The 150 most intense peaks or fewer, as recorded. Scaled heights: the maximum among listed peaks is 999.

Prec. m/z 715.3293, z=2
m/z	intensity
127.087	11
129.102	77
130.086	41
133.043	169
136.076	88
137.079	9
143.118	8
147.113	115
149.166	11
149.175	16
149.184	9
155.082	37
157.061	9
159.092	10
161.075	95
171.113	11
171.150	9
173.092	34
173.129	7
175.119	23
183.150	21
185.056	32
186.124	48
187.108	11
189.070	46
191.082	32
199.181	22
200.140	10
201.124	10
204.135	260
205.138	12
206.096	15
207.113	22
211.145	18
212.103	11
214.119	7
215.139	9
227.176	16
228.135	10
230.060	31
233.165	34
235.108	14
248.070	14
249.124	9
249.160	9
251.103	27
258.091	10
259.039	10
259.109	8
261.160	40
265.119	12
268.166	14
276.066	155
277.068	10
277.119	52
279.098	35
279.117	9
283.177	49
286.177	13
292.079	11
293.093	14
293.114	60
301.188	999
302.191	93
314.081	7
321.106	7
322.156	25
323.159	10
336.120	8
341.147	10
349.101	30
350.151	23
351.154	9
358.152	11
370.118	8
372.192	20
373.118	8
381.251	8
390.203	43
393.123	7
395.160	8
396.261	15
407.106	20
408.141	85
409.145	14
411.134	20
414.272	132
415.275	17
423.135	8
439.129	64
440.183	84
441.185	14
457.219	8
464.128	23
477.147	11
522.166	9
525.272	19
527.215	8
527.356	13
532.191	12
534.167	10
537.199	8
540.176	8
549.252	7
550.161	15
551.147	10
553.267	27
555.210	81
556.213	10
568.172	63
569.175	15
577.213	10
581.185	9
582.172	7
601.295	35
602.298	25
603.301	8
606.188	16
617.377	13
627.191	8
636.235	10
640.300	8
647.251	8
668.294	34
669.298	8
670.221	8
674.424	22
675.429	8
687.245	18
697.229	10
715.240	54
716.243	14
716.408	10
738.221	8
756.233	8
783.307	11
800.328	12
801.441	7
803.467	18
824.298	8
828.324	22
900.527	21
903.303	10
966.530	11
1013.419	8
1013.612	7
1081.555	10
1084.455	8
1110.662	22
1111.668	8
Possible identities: {"GMC(cam)DYEFIIPGK": 0.99}
Calculated mass: 1428.6418 Da | Mass error: +1.6 ppm | Intensity explained: 76% | Cleavages seen: 10 of 11 | Protein match: Phosphoheptose isomerase (gmhA, Q8R6A2) | Position in protein: 151-162 | Species: Fusobacterium nucleatum | Neutral mass: 1428.644 Da
Ion assignments:
- 301.188: y3+
- 204.135: y2+
- 133.043: imm C(cam)
- 276.066: int. C(cam)D
- 414.272: y4+
- 147.113: y1+
- 161.075: a2+
- 302.191: y3+ M+1
- 136.076: imm Y
- 408.141: int. DYE
- 440.183: int. YEF
- 555.210: int. DYEF
- 129.102: y1-H2O+
- 439.129: int. C(cam)DY
- 568.172: int. C(cam)DYE
- 293.114: int. YE
- 277.119: int. EF
- 283.177: y3-H2O+
- 186.124: y2-H2O+
- 189.070: b2+
- 390.203: int. EFI
- 130.086: y1-NH3+
- 261.160: int. FI
- 155.082: int. PG
- 279.098: int. DY
- 233.165: int. FI-CO
- 349.101: b3+
- 251.103: int. DY-CO
- 553.267: int. YEFI
- 464.128: b4+
- 199.181: int. II-CO
- 674.424: y6+
- 183.150: int. IP-CO
- 407.106: int. MC(cam)D
- 372.192: int. EFI-H2O
- 211.145: int. IP
- 803.467: y7+
- 415.275: y4+ M+1
- 227.176: int. II
- 569.175: int. C(cam)DYE M+1
- 396.261: y4-H2O+
- 268.166: int. IPG
- 441.185: int. YEF M+1
- 248.070: int. C(cam)D-CO
- 409.145: int. DYE M+1
- 527.356: y5+
- 205.138: y2+ M+1
- 265.119: int. YE-CO
- 187.108: y2-NH3+
- 292.079: int. MC(cam)
- 127.087: int. PG-CO
- 966.530: y8+
- 556.213: int. DYEF M+1
- 277.068: int. C(cam)D M+1
- 1081.555: y9+
- 903.303: b7+
- 249.124: int. EF-CO
- 137.079: imm Y M+1
- 675.429: y6+ M+1
- 756.233: b6+
- 627.191: b5+
- 381.251: int. IIPG
- 259.109: int. EF-H2O
- 738.221: b6-H2O+
- 321.106: a3+

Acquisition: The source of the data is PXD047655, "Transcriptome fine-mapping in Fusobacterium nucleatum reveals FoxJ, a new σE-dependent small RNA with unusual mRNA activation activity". The specimen is from Fusobacterium nucleatum subsp. nucleatum ATCC 23726. Recorded for this sample: strain: ATCC 23726; material: cells; genome: NZ_CP028109.1. The peptides result from digestion with trypsin. Instrument: Orbitrap Fusion; fragmentation: HCD.